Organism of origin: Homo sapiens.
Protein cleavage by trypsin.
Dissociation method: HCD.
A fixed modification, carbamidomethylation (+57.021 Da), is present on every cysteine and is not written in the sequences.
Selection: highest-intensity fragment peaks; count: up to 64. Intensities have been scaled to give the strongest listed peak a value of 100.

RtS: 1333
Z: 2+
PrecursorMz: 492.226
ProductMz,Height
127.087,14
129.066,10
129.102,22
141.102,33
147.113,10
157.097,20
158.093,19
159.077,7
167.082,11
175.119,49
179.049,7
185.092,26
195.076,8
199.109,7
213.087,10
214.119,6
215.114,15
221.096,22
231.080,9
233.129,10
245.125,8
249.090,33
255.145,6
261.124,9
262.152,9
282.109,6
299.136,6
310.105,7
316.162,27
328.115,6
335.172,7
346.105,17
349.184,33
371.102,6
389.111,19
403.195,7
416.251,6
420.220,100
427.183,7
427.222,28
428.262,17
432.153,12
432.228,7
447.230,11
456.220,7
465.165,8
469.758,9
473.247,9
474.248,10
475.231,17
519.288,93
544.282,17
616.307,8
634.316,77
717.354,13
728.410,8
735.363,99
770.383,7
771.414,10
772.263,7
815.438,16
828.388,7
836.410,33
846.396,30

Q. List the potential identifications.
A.
- M(ox)TTDVASSR (confident)

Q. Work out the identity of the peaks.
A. 175.119 = y1 +R | 262.152 = y2 +S | 349.184 = y3 +S | 420.220 = y4 +A | 519.288 = y5 +V | 634.316 = y6 +D | 735.363 = y7 +T | 836.410 = y8 +T | 249.090 = b2 +M(ox)T | 465.165 = b4 +TD | 158.093 = y1-NH3 | 245.125 = y2-NH3 | 403.195 = y4-NH3 | 616.307 = y6-H2O | 717.354 = y7-H2O | 185.092 = b2-CH4SO | 231.080 = b2-H2O | 221.096 = a2 | 159.077 = AS internal

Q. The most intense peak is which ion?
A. Assignment for m/z 420.220: y4, i.e. the last 4 residues (ASSR), charge 1+.

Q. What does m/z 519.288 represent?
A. Peak at m/z 519.288, assigned y5: the last 5 residues (VASSR), charge 1+.

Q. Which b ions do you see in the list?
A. b2 and b4.